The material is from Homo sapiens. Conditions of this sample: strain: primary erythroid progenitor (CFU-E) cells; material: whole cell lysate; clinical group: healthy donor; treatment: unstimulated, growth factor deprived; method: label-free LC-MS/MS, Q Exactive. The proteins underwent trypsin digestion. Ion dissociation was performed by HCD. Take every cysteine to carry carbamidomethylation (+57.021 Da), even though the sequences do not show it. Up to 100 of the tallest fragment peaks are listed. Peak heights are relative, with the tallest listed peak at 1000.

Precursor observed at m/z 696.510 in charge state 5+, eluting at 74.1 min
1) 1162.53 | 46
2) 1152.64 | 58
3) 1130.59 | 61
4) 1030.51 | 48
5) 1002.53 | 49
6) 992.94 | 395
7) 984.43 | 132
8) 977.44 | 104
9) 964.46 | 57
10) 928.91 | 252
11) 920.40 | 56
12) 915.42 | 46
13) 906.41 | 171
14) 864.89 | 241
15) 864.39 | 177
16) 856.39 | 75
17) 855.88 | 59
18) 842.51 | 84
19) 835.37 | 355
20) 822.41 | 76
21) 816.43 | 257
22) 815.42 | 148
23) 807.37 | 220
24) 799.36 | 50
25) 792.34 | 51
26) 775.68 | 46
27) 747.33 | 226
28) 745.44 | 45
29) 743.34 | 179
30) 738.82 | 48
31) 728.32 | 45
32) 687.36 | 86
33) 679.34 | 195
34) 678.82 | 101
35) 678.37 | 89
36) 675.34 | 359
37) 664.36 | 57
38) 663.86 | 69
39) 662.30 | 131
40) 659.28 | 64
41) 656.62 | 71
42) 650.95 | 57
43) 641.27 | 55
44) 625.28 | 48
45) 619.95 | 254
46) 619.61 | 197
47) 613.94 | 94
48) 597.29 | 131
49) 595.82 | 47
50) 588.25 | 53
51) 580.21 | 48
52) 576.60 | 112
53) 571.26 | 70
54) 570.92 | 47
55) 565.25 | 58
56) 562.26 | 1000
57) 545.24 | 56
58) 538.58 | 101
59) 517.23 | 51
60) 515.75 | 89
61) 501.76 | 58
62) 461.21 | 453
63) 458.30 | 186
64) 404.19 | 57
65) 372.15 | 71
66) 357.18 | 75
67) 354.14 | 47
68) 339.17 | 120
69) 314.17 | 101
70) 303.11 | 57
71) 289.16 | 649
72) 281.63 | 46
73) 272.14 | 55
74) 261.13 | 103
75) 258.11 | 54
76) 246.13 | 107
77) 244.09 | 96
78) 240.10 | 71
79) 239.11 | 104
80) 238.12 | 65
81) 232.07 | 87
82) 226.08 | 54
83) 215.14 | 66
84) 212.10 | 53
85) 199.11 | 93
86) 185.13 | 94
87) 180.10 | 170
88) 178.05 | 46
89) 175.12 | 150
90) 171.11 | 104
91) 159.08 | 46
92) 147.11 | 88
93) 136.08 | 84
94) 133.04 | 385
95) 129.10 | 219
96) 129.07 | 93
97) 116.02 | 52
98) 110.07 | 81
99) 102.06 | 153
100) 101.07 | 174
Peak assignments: 175.12 [y1] | 289.16 [y2] | 404.19 [y3] | 461.21 [y4] | 562.26 [y5] | 281.63 [y5^2+] | 675.34 [y6] | 835.37 [y7] | 906.41 [y8] | 977.44 [y9] | 747.33 [y14^2+] | 822.41 [b8] | 1030.51 [b10] | 515.75 [b10^2+] | 597.29 [b11^2+] | 678.82 [b12^2+] | 743.34 [b13^2+] | 807.37 [b14^2+] | 538.58 [b14^3+] | 864.39 [b15^2+] | 576.60 [b15^3+] | 928.91 [b16^2+] | 619.61 [b16^3+] | 992.94 [b17^2+] | 662.30 [b17^3+] | 272.14 [y2-NH3] | 855.88 [b15-NH3^2+] | 920.40 [b16-NH3^2+] | 984.43 [b17-NH3^2+] | 159.08 [TG internal] | 171.11 [PT-CO internal] | 199.11 [PT internal] | 215.14 [IT internal] | 226.08 [NE-H2O internal] | 232.07 [CA internal] | 240.10 [EQ-H2O internal] | 244.09 [NE internal] | 258.11 [EQ internal] | 303.11 [CAA internal] | 354.14 [EQN-H2O internal] | 357.18 [PTGT internal] | 372.15 [EQN internal] | 101.07 [Q immonium] | 102.06 [E immonium] | 110.07 [H immonium] | 133.04 [C(cam) immonium] | 136.08 [Y immonium] | 619.95 [b16^3+ isotope] | 864.89 [b15^2+ isotope]
Assignment: KAAEAHVDAHYYEQNEQPTGTCAACITGDNR picked at isotope +1 (confidence 0.90)
Modified residues: only the fixed ones
Molecular formula: C143H217N45O53S2
Calculated monoisotopic mass: 3476.5110 Da
Intensity explained: 67%
Bond coverage: 18 of 30
Measured neutral mass: 3477.514 Da (M+1 peak)
Residues the ladder does not order: K1-D8, A9-H10, P18-C22